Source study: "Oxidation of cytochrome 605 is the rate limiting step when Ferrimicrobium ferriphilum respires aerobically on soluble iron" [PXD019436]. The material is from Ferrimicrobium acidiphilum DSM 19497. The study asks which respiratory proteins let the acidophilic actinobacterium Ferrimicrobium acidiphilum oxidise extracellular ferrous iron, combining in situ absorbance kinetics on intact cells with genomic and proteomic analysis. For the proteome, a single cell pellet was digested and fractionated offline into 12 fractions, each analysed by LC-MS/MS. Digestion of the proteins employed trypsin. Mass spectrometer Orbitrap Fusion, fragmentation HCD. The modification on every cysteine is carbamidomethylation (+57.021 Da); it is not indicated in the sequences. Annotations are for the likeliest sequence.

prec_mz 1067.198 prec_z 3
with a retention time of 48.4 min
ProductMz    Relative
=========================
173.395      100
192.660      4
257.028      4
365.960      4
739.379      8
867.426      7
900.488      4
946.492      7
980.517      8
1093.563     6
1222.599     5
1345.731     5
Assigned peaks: {"b7+": 739.379, "b8+": 867.426, "y8+": 946.492, "b9+": 980.517, "y9+": 1093.563, "y21-NH3++": 1222.599}
Putative peptide: DRGDPVVQLSPPLVCESEQFDEMVAILR
Estimated confidence: weak, 60%
Competing matches: other (weak, 40%)